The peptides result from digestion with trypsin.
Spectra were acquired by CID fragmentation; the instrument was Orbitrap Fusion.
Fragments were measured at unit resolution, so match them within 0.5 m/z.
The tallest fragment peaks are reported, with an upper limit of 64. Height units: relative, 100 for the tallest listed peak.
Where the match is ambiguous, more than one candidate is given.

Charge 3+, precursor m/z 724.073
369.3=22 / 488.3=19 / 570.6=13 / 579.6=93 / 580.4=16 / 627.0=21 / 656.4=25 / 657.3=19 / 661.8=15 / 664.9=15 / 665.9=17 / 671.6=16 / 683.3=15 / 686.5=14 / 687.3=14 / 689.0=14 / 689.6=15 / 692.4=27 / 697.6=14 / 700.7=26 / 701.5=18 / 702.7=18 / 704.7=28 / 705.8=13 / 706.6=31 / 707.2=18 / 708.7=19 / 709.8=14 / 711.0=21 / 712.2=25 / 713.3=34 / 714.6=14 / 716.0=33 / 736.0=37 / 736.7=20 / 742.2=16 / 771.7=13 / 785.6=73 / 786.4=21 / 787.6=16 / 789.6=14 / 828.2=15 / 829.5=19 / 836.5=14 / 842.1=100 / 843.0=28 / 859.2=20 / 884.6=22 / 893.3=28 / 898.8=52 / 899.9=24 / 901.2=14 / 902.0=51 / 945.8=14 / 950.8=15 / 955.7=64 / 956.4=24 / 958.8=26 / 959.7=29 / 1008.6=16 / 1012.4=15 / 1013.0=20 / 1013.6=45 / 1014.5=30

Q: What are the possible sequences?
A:
1. RPDGSIIRFDGNAAVLLNNK [very high, 99%]

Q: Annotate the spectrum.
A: 488.3 y4, 771.7 y7, 1013.6 y10, 829.5 y15++, 369.3 b3, 579.6 b10++, 664.9 b12++, 736.0 b14++, 785.6 b15++, 842.1 b16++, 898.8 b17++, 955.7 b18++, 700.7 b13++ or y6, 1014.5 y10 isotope

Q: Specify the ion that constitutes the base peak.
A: Peak m/z 842.1 -> b16++: the first 16 residues (RPDGSIIRFDGNAAVL), charge 2+.

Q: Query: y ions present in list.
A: y4, y7, y10 and y15.

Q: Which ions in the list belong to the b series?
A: b3, b10, b12, b14, b15, b16, b17 and b18.